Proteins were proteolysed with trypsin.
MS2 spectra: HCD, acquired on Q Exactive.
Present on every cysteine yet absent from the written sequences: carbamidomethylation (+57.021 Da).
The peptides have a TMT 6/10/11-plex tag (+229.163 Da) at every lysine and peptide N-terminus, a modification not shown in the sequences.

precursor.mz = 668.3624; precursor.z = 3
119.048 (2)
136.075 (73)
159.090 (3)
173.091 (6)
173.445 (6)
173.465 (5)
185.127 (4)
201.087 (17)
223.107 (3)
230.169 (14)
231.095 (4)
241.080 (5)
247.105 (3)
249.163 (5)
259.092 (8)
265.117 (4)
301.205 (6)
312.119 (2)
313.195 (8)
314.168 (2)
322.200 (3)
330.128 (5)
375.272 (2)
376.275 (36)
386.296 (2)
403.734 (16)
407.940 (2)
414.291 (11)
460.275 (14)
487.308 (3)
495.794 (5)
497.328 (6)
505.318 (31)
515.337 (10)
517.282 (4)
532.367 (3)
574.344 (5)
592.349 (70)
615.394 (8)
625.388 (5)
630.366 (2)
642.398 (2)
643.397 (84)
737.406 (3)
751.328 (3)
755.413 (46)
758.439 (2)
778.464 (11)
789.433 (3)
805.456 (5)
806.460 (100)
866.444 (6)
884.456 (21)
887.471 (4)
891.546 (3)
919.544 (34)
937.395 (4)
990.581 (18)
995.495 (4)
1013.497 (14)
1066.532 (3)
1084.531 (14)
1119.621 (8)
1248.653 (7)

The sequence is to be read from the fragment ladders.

In neutral form, the 3+ precursor at m/z 668.3624 has a mass of 2002.065 Da.

y-ion ladder, read starting at the C-terminus, from H2O plus a proton (19.018):
y1 376.275: +357.257 = K(+229.16)
y2 505.318: +129.043 = E
y3 592.349: +87.031 = S
y4 755.413: +163.064 = Y
y5 884.456: +129.043 = E
y6 1013.497: +129.041 = E
y7 1084.531: +71.034 = A
From the final y ion to the whole peptide (MH+): 918.54 = unidentified residues

Here is the b series, read from the N-terminus and starting from a proton (1.007):
b1 301.205: +300.198 = A with the terminal +229.16
b2 414.291: +113.086 = L/I
b3 515.337: +101.046 = T
b4 643.397: +128.060 = Q
b5 806.460: +163.063 = Y
b6 919.544: +113.084 = L/I
b7 990.581: +71.037 = A
b8 1119.621: +129.040 = E

The assignment is AITQYLAEEYSEK, and calculation gives its mass as 2002.066 Da. The mass differences alone cannot distinguish L from I.

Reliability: 99%
Assigned peaks: {"y1": 376.275, "y2": 505.318, "y3": 592.349, "y4": 755.413, "y5": 884.456, "y6": 1013.497, "y7": 1084.531, "b1": 301.205, "b2": 414.291, "b3": 515.337, "b4": 643.397, "b5": 806.460, "b6": 919.544, "b7": 990.581, "b8": 1119.621, "y2-H2O": 487.308, "y3-H2O": 574.344, "y4-H2O": 737.406, "y5-H2O": 866.444, "y6-H2O": 995.495, "y7-H2O": 1066.532, "b3-H2O": 497.328, "b4-H2O": 625.388, "b5-NH3": 789.433, "a2": 386.296, "a5": 778.464, "a6": 891.546, "int(AE-CO)": 173.091, "int(LA)": 185.127, "int(AE)": 201.087, "int(EE-CO)": 231.095, "int(EE-H2O)": 241.080, "int(EE)": 259.092, "int(AEE-H2O)": 312.119, "int(LAE)": 314.168, "int(AEE)": 330.128, "imm(Y)": 136.075, "whole tag": 230.169}